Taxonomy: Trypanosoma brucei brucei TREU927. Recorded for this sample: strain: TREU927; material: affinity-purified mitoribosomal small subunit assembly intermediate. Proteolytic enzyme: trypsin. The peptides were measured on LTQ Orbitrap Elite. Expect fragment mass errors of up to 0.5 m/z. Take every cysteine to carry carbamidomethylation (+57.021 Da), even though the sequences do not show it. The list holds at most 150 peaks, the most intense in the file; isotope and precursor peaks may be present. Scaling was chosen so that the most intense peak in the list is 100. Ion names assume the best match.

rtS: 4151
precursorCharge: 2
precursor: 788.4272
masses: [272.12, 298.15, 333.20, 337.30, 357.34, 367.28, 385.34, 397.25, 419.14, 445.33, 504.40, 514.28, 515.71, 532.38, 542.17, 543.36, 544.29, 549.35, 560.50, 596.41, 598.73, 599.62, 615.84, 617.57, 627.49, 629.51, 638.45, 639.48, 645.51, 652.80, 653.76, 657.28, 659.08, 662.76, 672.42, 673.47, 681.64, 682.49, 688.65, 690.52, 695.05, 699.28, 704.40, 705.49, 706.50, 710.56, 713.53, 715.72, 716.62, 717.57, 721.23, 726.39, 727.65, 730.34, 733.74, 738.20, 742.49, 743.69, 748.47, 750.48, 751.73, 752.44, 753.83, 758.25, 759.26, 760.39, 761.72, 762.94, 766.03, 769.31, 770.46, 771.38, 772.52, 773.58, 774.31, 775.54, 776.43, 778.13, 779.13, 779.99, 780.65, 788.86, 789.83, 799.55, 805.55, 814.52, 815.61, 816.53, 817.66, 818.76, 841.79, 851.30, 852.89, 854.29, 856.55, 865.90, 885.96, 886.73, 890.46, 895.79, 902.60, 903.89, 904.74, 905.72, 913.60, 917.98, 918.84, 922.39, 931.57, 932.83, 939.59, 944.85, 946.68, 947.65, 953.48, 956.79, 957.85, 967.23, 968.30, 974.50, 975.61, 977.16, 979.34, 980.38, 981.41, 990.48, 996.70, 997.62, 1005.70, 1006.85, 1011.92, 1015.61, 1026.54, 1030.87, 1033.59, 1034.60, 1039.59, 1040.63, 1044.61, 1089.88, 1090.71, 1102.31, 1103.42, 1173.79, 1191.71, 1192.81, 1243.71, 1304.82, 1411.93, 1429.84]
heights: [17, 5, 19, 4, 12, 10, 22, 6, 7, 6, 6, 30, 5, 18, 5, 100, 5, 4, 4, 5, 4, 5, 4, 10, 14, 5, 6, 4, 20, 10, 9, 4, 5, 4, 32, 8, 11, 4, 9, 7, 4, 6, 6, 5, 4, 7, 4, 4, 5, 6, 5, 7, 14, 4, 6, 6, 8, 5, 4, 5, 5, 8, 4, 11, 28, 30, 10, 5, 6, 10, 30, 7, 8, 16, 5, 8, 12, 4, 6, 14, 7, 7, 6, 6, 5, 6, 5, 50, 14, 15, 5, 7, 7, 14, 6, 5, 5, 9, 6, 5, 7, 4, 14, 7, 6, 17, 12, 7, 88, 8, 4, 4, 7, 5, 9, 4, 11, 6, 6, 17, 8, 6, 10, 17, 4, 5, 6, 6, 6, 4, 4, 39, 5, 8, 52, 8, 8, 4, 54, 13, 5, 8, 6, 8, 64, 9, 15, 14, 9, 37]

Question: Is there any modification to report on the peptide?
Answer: No, nothing to report.

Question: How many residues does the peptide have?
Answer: The peptide has 14 residues.

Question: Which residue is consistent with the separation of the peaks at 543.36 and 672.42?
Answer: Gap of 129.06 observed, consistent with residue mass 129.04 for glutamate (E).

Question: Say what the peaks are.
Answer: y2 at 333.20; y4 at 543.36; y5 at 672.42; y7 at 816.53; y8 at 931.57; y9 at 1044.61; y10 at 1191.71; y11 at 1304.82; y12 2+ at 688.65; b3 at 272.12; b4 at 385.34; b5 at 532.38; b6 at 645.51; b7 at 760.39; b10 at 1033.59; b12 at 1243.71; b13 at 1429.84; y8-H2O at 913.60; b4-H2O at 367.28; b6-H2O at 627.49; b7-H2O at 742.49; b10-H2O at 1015.61; a4 at 357.34; a5 at 504.40; y4 isotope at 544.29; y5 isotope at 673.47; b7-H2O isotope at 743.69; y7 isotope at 817.66; b10 isotope at 1034.60; y10 isotope at 1192.81

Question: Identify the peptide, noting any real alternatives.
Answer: SLAIFIDGSEPLWK, probability 99%